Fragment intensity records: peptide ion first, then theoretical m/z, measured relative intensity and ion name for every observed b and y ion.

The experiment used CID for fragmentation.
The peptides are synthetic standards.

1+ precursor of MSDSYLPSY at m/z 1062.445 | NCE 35
mz=334.107 int=2 "b_3"
mz=366.166 int=18 "y_3"
mz=421.139 int=1 "b_4"
mz=479.250 int=19 "y_4"
mz=584.202 int=5 "b_5"
mz=697.286 int=100 "b_6"
mz=794.339 int=4 "b_7"
mz=881.371 int=8 "b_8"

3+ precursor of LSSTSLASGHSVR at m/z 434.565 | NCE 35
mz=201.123 int=9 "b_2"
mz=321.670 int=1 "y_6++"
mz=357.188 int=2 "y_7++"
mz=413.730 int=3 "y_8++"
mz=457.246 int=8 "y_9++"
mz=507.770 int=13 "y_10++"
mz=551.286 int=100 "y_11++"
mz=594.802 int=27 "y_12++"
mz=642.332 int=1 "y_6"

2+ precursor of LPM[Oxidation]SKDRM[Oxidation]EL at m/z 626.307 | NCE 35
mz=211.144 int=4 "b_2"
mz=340.158 int=6 "y_5++"
mz=358.180 int=3 "b_3"
mz=408.180 int=6 "y_3"
mz=445.212 int=4 "b_4"
mz=496.239 int=10 "b_8++"
mz=521.239 int=40 "y_8++"
mz=560.760 int=42 "b_9++"
mz=564.281 int=21 "y_4"
mz=569.765 int=100 "y_9++"
mz=573.307 int=10 "b_5"
mz=679.308 int=24 "y_5"
mz=688.333 int=14 "b_6"
mz=807.403 int=8 "y_6"
mz=844.435 int=4 "b_7"
mz=894.435 int=27 "y_7"
mz=1041.470 int=12 "y_8"